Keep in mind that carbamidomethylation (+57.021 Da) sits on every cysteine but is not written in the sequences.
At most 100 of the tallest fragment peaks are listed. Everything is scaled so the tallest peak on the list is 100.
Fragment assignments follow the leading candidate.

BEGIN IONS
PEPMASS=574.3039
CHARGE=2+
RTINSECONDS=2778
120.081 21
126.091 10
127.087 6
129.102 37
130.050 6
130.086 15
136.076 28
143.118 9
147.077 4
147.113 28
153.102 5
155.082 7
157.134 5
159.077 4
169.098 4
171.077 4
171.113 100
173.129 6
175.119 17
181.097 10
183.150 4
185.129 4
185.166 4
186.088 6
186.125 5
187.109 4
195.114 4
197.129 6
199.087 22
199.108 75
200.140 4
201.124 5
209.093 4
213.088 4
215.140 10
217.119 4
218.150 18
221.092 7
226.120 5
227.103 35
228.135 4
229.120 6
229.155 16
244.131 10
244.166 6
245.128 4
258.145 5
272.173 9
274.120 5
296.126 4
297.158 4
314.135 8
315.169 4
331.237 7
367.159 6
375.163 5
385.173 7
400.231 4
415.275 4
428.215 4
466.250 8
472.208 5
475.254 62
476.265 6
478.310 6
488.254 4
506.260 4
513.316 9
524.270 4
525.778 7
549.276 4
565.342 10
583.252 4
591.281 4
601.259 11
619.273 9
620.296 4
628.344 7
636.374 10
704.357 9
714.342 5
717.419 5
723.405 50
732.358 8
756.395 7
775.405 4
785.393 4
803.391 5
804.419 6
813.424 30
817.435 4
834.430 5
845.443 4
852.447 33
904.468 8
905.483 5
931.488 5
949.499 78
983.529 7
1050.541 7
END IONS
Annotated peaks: 171.113 = a2, 949.499 = y9, 199.108 = b2, 475.254 = y9(2+), 723.405 = y7, 129.102 = y1-18, 227.103 = int. PE, 852.447 = y8, 147.113 = y1, 120.081 = immonium F, 218.150 = y2, 130.086 = y1-17, 181.097 = b2-18, 565.342 = y5, 636.374 = y6, 619.273 = int. PESASF, 314.135 = int. PES, 466.250 = y9-18(2+), 331.237 = y3, 1050.541 = y10, 385.173 = int. PESA, 525.778 = y10(2+), 157.134 = int. LA-28, 834.430 = y8-18, 931.488 = y9-18, 201.124 = y2-17, 472.208 = int. PESAS, 200.140 = y2-18, 159.077 = int. SA, 209.093 = int. PE-18, 296.126 = int. PES-18, 185.129 = int. LA
Sequences that fit:
- PTPESASFLAK: 0.99
Modified residues: none; Monoisotopic mass: 1146.5921 Da; Mass error: +1.0 ppm; Bond coverage: 9 of 10; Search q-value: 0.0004; Order not fixed by the main ion series: S7-F8

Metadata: The sample is from Sporothrix sp. The protein sample was treated with trypsin for digestion. Fragmentation was carried out by HCD, with Orbitrap Exploris 480 as the instrument.